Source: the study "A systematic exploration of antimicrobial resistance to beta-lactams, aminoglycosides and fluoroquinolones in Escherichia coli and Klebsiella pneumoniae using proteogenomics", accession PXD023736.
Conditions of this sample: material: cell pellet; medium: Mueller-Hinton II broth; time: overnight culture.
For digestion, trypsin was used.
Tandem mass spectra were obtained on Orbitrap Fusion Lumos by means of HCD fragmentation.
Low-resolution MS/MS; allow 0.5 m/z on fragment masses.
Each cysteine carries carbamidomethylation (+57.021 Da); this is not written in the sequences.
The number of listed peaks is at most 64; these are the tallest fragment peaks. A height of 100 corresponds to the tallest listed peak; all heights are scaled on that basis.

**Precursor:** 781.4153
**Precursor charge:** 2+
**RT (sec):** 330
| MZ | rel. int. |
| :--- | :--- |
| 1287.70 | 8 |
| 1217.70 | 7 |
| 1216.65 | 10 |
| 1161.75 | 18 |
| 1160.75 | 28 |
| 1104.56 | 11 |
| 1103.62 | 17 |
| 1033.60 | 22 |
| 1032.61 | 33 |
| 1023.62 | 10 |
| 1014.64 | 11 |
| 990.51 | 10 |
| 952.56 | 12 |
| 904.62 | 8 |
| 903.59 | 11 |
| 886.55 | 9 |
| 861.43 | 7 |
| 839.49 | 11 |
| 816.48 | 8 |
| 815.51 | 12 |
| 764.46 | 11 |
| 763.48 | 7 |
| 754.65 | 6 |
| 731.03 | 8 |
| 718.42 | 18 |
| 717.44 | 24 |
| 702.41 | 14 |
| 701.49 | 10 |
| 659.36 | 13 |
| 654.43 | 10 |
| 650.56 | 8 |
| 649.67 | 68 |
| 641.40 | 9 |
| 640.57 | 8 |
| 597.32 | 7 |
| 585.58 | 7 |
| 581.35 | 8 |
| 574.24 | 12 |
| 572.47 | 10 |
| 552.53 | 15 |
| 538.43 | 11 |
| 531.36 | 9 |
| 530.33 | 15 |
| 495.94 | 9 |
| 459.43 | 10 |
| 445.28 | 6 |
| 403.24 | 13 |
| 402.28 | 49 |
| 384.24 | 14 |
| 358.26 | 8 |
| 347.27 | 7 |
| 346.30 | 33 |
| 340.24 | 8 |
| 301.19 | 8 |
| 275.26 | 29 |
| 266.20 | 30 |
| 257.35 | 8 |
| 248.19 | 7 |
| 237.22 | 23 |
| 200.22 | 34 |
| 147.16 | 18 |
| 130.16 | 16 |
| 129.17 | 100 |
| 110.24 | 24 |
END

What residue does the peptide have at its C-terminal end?
It is lysine (K).

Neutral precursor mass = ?
(m/z − 1.00728) × 2 = 1560.816 Da.

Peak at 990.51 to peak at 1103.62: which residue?
The step is 113.11; leucine or isoleucine (L/I) has residue mass 113.08 and matches it.

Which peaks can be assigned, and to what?
y1-H2O: 129.17
y11²⁺: 649.67
b3: 402.28
y9: 1032.61
y3: 346.30
y2: 275.26
y10: 1160.75
immonium H: 110.24
a2: 237.22
y9 M+1: 1033.60
y10 M+1: 1161.75
y1: 147.16
b9: 1103.62
b9²⁺: 552.53
b4: 530.33
b3-H2O: 384.24
b3 M+1: 403.24
b5: 659.36
b9 M+1: 1104.56
y8: 903.59
y9-H2O: 1014.64
y4: 459.43
y6: 701.49
b8: 990.51
y5: 572.47
b10: 1216.65
y8-NH3: 886.55
b8²⁺: 495.94
b5-H2O: 641.40
y2-H2O: 257.35
y12²⁺: 731.03
y8 M+1: 904.62
y11-H2O²⁺: 640.57
b11: 1287.70
b7: 861.43
b2-NH3: 248.19
b10 M+1: 1217.70

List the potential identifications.
TYHKESDELIAKK, high